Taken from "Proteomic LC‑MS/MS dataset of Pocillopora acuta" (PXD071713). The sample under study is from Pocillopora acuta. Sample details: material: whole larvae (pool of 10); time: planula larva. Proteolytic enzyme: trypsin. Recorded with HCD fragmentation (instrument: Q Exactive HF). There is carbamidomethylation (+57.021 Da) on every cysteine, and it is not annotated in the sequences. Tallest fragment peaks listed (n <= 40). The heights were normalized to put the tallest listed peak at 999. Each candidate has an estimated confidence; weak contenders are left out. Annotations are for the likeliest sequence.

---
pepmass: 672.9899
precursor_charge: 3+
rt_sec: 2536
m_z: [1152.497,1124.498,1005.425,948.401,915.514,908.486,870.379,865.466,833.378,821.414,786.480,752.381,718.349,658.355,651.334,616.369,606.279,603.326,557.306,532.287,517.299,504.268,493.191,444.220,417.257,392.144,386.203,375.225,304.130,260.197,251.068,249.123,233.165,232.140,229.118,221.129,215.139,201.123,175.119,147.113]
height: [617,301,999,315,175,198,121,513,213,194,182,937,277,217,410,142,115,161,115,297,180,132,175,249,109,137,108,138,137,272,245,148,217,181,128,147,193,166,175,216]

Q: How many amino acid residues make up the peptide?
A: Peptide length = 17 residues.

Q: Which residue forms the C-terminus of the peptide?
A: K, lysine.

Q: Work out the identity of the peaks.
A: 147.11 (y1), 260.20 (y2), 375.23 (y3), 504.27 (y4), 651.33 (y5), 752.38 (y6), 865.47 (y7), 417.26 (b3), 532.29 (b4), 603.33 (b5), 718.35 (b6), 833.38 (b7), 948.40 (b8), 1005.43 (b9), 1152.50 (b10), 870.38 (b15-H2O^2), 1124.50 (a10), 201.12 (internal DL-CO), 215.14 (internal IT), 221.13 (internal TF-CO), 229.12 (internal DL), 249.12 (internal TF), 392.14 (internal FED), 493.19 (internal TFED)

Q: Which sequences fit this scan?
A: RLFDADDDGFITFEDLK
Match probability: 0.99

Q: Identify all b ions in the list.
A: b3, b4, b5, b6, b7, b8, b9 and b10.